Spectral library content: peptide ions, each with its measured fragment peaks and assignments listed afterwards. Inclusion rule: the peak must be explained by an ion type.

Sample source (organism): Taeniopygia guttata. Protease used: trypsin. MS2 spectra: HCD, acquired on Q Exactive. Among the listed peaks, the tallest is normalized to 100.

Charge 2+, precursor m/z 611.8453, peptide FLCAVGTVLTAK
962.530;9 y10
788.492;4 y8
689.419;12 y7
432.283;5 y4
364.168;3 b3
319.197;7 y3
261.159;10 b2
233.165;41 a2
228.135;3 int. AVG
218.150;3 y2
215.139;3 int. LT
213.159;3 int. VL
201.123;6 y2-NH3
200.139;4 y2-H2O
197.128;5 int. LT-H2O
185.165;6 int. VL-CO
171.113;4 int. AV
159.076;6 int. GT
147.113;13 y1
143.118;4 int. AV-CO
130.087;8 y1-NH3
129.102;21 y1-H2O
120.081;89 F immonium
86.097;100 L/I immonium
Chance of being right: 99%

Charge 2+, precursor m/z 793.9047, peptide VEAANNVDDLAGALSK
1358.696;18 y14
1287.650;24 y13
1216.607;27 y12
1102.574;27 y11
988.527;29 y10
889.462;67 y9
774.434;18 y8
659.409;19 y7
582.257;10 b6-NH3
546.321;26 y6
475.289;31 y5
347.229;21 y3
300.156;54 b3
242.150;7 int. LAG
234.145;27 y2
229.118;100 b2
229.094;10 int. NN
201.123;55 a2
201.086;7 int. EA
147.113;33 y1
143.081;17 int. AA
130.086;25 y1-NH3
129.102;42 y1-H2O
129.066;15 int. AG
115.087;7 int. AA-CO
Chance of being right: 99%

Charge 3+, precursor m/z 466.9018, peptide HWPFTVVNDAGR
651.302;18 b5-H2O
631.312;38 y6
532.248;59 y5
515.219;9 y5-NH3
418.201;9 y4
324.145;66 b2
303.177;53 y3
296.151;23 a2
175.119;19 y1
120.081;100 F immonium
110.071;68 H immonium
Chance of being right: 99%

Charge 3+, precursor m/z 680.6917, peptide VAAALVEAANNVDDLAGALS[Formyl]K
1016.526;17 y10
917.458;100 y9
802.433;28 y8
687.406;24 y7
654.384;15 b7
574.320;38 y6
525.338;18 b6
503.283;39 y5
426.270;38 b5
398.279;15 a5
355.235;21 int. AALV
327.203;25 int. AAAL
313.187;33 b4
285.191;15 a4
262.139;18 y2
256.167;15 int. AAL
242.150;51 b3
214.154;18 a3
214.118;27 int. NV
171.113;54 b2
147.113;15 y1
143.118;32 a2
Chance of being right: 90%